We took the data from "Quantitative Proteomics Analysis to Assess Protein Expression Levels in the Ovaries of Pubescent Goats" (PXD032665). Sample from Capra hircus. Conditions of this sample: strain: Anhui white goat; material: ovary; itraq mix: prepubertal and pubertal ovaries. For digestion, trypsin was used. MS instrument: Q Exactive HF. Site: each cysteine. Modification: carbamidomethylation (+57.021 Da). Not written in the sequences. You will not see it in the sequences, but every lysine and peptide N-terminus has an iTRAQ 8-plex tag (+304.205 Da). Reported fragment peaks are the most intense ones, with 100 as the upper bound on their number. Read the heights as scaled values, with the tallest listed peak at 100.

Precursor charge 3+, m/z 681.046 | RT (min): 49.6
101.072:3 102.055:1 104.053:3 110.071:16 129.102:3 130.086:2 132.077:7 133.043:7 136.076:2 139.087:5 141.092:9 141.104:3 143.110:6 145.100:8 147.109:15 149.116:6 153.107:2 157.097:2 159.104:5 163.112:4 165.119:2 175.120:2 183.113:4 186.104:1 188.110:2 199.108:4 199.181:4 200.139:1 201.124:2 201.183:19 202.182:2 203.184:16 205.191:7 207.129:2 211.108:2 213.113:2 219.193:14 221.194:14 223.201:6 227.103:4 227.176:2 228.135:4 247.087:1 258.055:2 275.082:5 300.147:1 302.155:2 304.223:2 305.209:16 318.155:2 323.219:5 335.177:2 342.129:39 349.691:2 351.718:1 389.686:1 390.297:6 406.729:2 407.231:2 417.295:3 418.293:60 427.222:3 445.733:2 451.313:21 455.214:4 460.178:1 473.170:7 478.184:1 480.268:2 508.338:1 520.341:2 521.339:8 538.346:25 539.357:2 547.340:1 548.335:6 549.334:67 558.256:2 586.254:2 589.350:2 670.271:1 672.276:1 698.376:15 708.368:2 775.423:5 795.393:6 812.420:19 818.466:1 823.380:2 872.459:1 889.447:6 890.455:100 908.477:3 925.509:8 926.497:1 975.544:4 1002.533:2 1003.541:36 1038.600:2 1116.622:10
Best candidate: IMPEDIIINCSK
Confidence in the match: secure
Alternatives: nothing close
Elemental formula: C75[13C]14H153N21[15N]2O26S2
Neutral mass: 2040.116 Da
Marked peaks:
451.31  y1
538.35  y2
698.38  y3
349.69  y3 2+
812.42  y4
925.51  y5
1038.60  y6
418.29  b1
549.33  b2
775.42  b4
890.46  b5
1003.54  b6
1116.62  b7
520.34  y2-H2O
795.39  y4-NH3
908.48  y5-NH3
390.30  a1
521.34  a2
975.54  a6
199.11  PE-CO internal
199.18  II-CO internal
200.14  IN-CO internal
227.10  PE internal
227.18  II internal
228.14  IN internal
342.13  PED internal
455.21  PEDI internal
473.17  MPED internal
102.06  immonium E
104.05  immonium M
133.04  immonium C(cam)
305.21  intact tag